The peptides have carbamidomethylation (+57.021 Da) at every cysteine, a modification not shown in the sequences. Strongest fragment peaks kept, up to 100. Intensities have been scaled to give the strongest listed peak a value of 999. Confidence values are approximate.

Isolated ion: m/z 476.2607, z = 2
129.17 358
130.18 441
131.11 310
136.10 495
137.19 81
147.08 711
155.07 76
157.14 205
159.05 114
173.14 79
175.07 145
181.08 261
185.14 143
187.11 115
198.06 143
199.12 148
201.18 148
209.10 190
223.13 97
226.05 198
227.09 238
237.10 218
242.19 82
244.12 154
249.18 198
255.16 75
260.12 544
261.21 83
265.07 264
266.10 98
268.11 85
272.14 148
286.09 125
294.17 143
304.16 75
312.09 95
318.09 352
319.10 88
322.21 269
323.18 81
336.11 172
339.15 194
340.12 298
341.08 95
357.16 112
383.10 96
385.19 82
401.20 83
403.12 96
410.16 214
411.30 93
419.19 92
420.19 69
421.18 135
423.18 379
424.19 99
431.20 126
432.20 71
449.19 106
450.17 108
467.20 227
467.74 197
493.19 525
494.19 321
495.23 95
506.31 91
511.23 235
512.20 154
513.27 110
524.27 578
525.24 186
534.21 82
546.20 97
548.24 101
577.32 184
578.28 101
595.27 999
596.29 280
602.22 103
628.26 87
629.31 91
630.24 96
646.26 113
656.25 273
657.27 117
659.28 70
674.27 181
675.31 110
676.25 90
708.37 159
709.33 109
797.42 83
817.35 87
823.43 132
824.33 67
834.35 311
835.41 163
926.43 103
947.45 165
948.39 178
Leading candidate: QDLATYIK (prob. 0.99)
PTMs: none | Theoretical neutral mass: 950.5073 Da | Error: -0.5 ppm | Backbone bonds with an ion: 7 of 7 | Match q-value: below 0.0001 | Order not fixed by the main ion series: none
Assignments: y1 = 147.08, y2 = 260.12, y3 = 423.18, y4 = 524.27, y5 = 595.27, y6 = 708.37, y7 = 823.43, b2 = 244.12, b3 = 357.16, y5-H2O = 577.32, b2-H2O = 226.05, b2-NH3 = 227.09, b3-H2O = 339.15, b3-NH3 = 340.12, b4-H2O = 410.16, b5-H2O = 511.23, b6-H2O = 674.27, precursor-H2O(2+) = 467.20, imm(Y) = 136.10, y3+i = 424.19, y4+i = 525.24, y5+i = 596.29, y7+i = 824.33

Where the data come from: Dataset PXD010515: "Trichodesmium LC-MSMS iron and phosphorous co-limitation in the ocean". Organism of origin: Trichodesmium erythraeum IMS101. Conditions of this sample: strain: IMS101. Digestion was done with trypsin. Acquisition instrument: Orbitrap Fusion. Low-resolution MS/MS; allow 0.5 m/z on fragment masses.